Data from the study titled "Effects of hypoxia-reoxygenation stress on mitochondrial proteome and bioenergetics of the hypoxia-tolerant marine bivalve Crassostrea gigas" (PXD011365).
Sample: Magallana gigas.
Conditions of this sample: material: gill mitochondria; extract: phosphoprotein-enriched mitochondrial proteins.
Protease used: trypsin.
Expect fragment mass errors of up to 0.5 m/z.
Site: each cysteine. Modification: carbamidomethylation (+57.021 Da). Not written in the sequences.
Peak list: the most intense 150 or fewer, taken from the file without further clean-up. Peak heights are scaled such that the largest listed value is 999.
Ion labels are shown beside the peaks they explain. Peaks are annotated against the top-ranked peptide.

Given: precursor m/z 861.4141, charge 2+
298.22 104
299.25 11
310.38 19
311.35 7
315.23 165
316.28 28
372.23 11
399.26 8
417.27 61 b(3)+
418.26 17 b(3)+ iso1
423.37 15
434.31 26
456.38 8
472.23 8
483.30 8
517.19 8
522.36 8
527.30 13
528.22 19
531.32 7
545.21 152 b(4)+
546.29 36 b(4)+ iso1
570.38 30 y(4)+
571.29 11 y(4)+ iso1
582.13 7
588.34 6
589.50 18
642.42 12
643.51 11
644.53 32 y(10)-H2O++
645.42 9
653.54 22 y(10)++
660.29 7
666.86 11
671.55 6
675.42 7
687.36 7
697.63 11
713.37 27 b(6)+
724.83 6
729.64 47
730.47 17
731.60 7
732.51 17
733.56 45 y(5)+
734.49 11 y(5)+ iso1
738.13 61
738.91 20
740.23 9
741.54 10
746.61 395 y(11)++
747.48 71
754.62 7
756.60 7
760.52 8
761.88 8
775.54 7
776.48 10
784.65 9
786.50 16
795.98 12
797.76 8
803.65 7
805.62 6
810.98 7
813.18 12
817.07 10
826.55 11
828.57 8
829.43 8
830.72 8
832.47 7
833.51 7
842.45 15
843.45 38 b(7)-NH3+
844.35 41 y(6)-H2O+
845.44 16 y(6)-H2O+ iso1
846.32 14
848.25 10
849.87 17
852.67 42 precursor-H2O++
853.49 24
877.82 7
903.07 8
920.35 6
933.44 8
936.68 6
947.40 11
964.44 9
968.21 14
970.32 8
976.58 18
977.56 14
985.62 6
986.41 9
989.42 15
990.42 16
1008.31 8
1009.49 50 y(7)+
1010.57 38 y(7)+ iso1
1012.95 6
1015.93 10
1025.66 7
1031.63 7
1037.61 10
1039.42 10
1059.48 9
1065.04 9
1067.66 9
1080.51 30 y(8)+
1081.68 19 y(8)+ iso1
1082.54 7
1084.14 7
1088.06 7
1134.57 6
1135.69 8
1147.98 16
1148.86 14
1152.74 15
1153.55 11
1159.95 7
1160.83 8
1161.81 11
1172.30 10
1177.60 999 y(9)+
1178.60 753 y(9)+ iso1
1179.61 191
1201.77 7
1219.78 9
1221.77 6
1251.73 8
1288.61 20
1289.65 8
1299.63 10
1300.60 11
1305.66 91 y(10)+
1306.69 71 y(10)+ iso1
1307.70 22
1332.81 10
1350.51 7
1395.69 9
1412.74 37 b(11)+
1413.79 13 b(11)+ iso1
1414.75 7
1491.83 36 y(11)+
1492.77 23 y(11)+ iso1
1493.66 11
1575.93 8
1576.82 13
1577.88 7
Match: TEWQPAFEYFIYK
Confidence: very strong, 99%
PTMs: none | Calculated monoisotopic mass: 1720.8137 Da | Explained intensity: 63% | Order not shown by the fragments: T1-E2, F7-E8, F10-I11, Y12-K13